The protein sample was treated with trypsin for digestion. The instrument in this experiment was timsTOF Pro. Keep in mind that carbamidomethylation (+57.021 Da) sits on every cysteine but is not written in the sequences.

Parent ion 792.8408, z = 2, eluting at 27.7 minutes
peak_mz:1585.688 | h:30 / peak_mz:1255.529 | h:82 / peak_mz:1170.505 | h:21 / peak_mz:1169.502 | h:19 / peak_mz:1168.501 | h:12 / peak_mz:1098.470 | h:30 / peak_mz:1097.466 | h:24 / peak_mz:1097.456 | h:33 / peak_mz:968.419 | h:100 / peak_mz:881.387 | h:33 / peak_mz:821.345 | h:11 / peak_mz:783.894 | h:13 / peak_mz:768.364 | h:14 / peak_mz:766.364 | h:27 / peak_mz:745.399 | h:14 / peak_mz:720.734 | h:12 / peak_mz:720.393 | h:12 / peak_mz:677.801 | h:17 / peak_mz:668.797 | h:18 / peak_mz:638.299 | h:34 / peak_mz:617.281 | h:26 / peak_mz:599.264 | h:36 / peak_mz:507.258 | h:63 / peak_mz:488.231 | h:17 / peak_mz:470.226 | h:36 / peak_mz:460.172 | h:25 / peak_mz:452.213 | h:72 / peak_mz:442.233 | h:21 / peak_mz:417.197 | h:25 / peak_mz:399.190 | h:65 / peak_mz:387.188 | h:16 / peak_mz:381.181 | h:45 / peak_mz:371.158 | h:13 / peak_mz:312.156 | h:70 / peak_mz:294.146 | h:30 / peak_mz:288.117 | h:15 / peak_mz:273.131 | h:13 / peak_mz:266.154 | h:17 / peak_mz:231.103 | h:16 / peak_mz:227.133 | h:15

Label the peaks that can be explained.
y4 at 507.258, y5 at 638.299, y6 at 766.364, y7 at 881.387, y8 at 968.419, y9 at 1097.456, y10 at 1168.501, y11 at 1255.529, y12++ at 677.801, b4 at 417.197, b5 at 488.231, b6 at 617.281, y12-H2O++ at 668.797, b3-H2O at 312.156, b4-H2O at 399.190, b5-H2O at 470.226, b6-H2O at 599.264, internal SAE at 288.117, internal VSAE at 387.188

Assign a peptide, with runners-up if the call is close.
{"ETVSAESDQMCLSK": "99%"}

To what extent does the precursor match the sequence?
Taking 792.8476 as the calculated m/z, the error equals -8.6 ppm.

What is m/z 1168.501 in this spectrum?
Peak at m/z 1168.501, assigned y10: the last 10 residues (AESDQMCLSK), charge 1+.

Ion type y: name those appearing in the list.
y4, y5, y6, y7, y8, y9, y10, y11 and y12.